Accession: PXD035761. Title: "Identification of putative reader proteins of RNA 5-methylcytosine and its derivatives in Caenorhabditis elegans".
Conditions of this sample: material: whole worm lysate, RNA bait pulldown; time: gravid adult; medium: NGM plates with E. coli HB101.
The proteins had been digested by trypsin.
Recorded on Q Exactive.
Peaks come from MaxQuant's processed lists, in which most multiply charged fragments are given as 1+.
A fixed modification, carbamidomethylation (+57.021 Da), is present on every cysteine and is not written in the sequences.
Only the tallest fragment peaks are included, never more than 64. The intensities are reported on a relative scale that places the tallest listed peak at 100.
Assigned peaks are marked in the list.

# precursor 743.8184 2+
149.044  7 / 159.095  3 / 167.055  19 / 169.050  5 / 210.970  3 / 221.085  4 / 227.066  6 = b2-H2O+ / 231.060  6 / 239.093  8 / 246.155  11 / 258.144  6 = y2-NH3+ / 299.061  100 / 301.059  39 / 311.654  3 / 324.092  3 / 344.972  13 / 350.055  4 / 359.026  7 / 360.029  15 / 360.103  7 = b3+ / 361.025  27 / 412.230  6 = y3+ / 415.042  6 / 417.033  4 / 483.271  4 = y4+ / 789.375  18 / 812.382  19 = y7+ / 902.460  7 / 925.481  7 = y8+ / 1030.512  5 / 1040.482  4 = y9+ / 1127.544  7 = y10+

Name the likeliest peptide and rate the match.
[Acetyl]-SDDSDLDDVAHQK, probability 99%

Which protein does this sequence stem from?
Small-subunit processome (CELE_F27C1.6, P91280), residues 2 to 14.

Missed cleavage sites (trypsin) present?
No missed sites.

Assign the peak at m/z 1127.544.
The m/z 1127.544 peak is y10+, meaning the last 10 residues (SDLDDVAHQK), charge 1+.